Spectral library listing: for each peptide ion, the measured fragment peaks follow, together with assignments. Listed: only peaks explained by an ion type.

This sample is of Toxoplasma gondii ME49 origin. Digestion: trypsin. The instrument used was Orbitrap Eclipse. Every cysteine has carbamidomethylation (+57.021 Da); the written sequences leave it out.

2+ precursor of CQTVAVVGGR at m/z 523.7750
84.044(8) "Q-17 immonium";133.043(20) "a1";175.119(21) "y1";272.070(10) "b2-17"
289.096(25) "b2";289.162(11) "y3";372.135(13) "b3-18";373.118(7) "b3-17"
388.230(22) "y4";390.143(14) "b3";487.298(23) "y5";514.773(29) "p-18^2"
558.336(73) "y6";657.403(52) "y7";758.451(100) "y8"
Estimated probability: 99%

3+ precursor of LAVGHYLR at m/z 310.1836
86.096(100) "L/I immonium";110.071(47) "H immonium";112.087(3) "R-17 immonium";129.102(7) "internal VG-28"
136.076(12) "Y immonium";143.118(44) "internal AV-28";157.096(2) "internal VG";157.134(9) "a2"
158.093(7) "y1-17";167.093(18) "internal GH-28";171.113(6) "internal AV";175.119(35) "y1"
185.128(3) "b2";195.088(39) "internal GH";249.160(11) "internal YL-28";271.177(5) "y2-17"
273.135(6) "internal HY-28";277.155(5) "internal YL";288.204(15) "y2";294.156(3) "internal VGH"
294.667(27) "y4^2";301.131(5) "internal HY";323.178(13) "y5^2";358.151(19) "internal GHY"
372.712(2) "y6^2";434.240(6) "y3-17";451.267(62) "y3";471.236(4) "internal GHYL"
571.297(2) "y4-17";588.325(11) "y4";628.319(5) "y5-17";645.345(54) "y5"
744.415(2) "y6"
Estimated probability: 99%